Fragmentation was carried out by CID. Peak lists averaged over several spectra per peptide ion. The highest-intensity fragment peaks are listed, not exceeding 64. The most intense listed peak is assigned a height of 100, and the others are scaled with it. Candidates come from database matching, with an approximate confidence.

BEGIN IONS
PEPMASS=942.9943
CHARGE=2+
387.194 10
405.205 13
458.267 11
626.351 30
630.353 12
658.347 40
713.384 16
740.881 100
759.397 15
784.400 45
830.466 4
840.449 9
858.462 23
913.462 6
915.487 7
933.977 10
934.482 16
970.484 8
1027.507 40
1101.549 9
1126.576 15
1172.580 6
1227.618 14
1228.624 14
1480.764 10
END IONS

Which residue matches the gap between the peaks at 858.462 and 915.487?
The residue mass of glycine (G) is 57.021, which matches the gap of 57.025.

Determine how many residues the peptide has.
It has 20 residues.

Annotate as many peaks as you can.
387.194 b(4)-H2O
405.205 b(4)
458.267 y(4)
626.351 y(6)
630.353 a(7)
658.347 b(7)
713.384 y(7)
740.881 y(16)(2+)
759.397 b(8)
784.400 y(17)(2+)
830.466 a(9)
840.449 b(9)-H2O
858.462 b(9)
913.462 y(9)
915.487 b(10)
933.977 p-H2O(2+)
934.482 p-NH3(2+)
970.484 y(10)
1027.507 y(11)
1101.549 b(12)
1126.576 y(12)
1172.580 b(13)
1227.618 y(13)
1228.624 y(13) isotope
1480.764 y(16)

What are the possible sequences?
FGISPGVTVGGEASPAPVSR
Assignment confidence: very strong, 99%

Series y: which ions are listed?
y4, y6, y7, y9, y10, y11, y12, y13, y16 and y17.

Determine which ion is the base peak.
That peak, m/z 740.881, is y(16)(2+): the last 16 residues (PGVTVGGEASPAPVSR), charge 2+.